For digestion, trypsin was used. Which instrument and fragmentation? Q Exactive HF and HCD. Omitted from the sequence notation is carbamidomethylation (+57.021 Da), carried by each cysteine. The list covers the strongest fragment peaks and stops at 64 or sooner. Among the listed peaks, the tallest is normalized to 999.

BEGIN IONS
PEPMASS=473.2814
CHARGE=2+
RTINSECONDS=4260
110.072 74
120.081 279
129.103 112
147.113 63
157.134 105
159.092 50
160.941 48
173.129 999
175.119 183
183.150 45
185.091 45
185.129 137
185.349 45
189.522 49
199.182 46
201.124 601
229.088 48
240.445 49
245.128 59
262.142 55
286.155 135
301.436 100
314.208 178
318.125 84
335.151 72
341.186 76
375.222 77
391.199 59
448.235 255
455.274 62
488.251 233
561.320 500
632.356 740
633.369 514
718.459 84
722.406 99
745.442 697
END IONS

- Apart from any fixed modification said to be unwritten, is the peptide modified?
  Modifications to report: none.

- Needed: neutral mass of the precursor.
  It is 944.548 Da, since (m/z − 1.00728) × 2 gives that value.

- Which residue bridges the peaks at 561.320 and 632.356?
  A gap of 71.036 fits alanine (A), residue mass 71.037.

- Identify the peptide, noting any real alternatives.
  1) SLLALLCR: confident

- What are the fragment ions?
  - 157.13: internal LA-CO
- 173.13: a2
- 175.12: y1
- 185.13: internal LA
- 201.12: b2
- 314.21: b3
- 318.13: y2-NH3
- 335.15: y2
- 448.24: y3
- 561.32: y4
- 632.36: y5
- 745.44: y6

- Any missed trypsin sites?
  There are none.